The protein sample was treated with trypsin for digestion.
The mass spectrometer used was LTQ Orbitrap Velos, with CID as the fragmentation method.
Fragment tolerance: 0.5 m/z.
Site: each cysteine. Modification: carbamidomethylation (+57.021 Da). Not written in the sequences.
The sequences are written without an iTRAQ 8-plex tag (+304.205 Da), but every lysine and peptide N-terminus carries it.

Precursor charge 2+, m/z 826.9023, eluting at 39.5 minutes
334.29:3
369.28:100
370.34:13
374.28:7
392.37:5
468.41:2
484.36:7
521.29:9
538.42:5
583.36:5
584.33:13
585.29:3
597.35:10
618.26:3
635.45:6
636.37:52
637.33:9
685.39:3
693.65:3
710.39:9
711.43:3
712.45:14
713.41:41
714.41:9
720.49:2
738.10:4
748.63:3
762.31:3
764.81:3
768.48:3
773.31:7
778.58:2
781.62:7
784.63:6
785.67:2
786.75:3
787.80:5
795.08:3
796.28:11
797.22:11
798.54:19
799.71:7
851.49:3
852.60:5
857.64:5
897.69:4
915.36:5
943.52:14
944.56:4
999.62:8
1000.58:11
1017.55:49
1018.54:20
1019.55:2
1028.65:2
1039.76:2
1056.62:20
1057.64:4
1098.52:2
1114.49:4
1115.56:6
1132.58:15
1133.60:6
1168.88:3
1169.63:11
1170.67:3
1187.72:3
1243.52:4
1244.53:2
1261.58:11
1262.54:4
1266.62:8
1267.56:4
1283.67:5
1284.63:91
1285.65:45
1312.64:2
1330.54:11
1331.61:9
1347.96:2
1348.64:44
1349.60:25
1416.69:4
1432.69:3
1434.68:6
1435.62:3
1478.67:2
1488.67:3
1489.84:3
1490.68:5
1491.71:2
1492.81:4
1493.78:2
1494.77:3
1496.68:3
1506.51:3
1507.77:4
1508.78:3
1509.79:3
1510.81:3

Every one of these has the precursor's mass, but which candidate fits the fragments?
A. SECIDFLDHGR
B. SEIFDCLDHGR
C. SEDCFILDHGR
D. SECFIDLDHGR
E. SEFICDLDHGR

C, that is, SEDCFILDHGR. Matched ions (b and y): 12 for A, 14 for B, 17 for C, 13 for D and 14 for E.

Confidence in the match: 99%
Ions assigned:
ion	m/z
y3	369.28
y4	484.36
y5	597.35
y6	710.39
y8	1017.55
y9	1132.58
y10	1261.58
b1	392.37
b2	521.29
b3	636.37
b4	796.28
b5	943.52
b6	1056.62
b7	1169.63
b8	1284.63
b10	1478.67
y8-H2O	999.62
y8-NH3	1000.58
y9-H2O	1114.49
y9-NH3	1115.56
y10-H2O	1243.52
b3-H2O	618.26
b8-H2O	1266.62
a4	768.48
y3 iso1	370.34
b3 iso1	637.33
y6 iso1	711.43
b5 iso1	944.56
y8 iso1	1018.54
b6 iso1	1057.64
y9 iso1	1133.60
b7 iso1	1170.67
y10 iso1	1262.54
b8-H2O iso1	1267.56
b8 iso1	1285.65